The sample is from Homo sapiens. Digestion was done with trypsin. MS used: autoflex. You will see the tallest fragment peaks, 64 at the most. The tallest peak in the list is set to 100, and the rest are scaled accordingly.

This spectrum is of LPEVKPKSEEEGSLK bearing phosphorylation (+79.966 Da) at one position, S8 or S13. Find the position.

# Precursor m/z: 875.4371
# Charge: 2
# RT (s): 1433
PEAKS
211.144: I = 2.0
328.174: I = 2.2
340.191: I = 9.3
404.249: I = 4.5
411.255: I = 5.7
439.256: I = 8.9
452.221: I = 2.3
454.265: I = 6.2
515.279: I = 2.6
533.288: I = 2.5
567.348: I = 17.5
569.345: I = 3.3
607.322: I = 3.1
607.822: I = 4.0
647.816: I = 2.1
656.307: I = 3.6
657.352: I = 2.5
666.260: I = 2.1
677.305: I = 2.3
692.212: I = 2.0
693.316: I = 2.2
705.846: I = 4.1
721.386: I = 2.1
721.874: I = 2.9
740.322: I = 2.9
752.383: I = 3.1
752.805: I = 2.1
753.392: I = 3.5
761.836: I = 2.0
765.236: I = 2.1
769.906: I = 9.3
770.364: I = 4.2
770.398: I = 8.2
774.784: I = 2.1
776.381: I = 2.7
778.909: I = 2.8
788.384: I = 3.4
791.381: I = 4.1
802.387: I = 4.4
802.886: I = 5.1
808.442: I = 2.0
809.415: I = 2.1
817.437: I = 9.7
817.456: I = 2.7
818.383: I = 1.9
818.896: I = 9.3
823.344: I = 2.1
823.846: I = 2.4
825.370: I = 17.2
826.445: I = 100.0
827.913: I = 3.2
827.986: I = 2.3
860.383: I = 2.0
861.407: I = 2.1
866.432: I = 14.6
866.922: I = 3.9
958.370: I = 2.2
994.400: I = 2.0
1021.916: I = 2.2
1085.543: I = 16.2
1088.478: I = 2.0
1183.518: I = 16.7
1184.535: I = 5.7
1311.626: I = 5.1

S8 fits y4 at 404.249, y5 at 533.288 and y7 at 791.381; the alternative, S13, fails to. The modification is placed on S8, which gives LPEVKPKS[Phospho]EEEGSLK.

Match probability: 0.99
Annotation: {"y4": 404.249, "y5": 533.288, "y7": 791.381, "y8": 958.370, "y10": 1183.518, "y11": 1311.626, "y11++": 656.307, "y12++": 705.846, "y13++": 770.364, "y14++": 818.896, "b2": 211.144, "b3": 340.191, "b4": 439.256, "b5": 567.348, "b14++": 802.387, "y5-H2O": 515.279, "y8-H3PO4": 860.383, "y10-H3PO4": 1085.543, "y11-H3PO4++": 607.322, "y13-H3PO4++": 721.386, "y14-H3PO4++": 769.906, "b12-H2O++": 693.316, "b14-H3PO4++": 753.392, "p-H3PO4++": 826.445, "p-H2O++": 866.432, "p-NH3++": 866.922, "int(PEVK)": 454.265, "y11-H3PO4++ M+1": 607.822, "b14++ M+1": 802.886}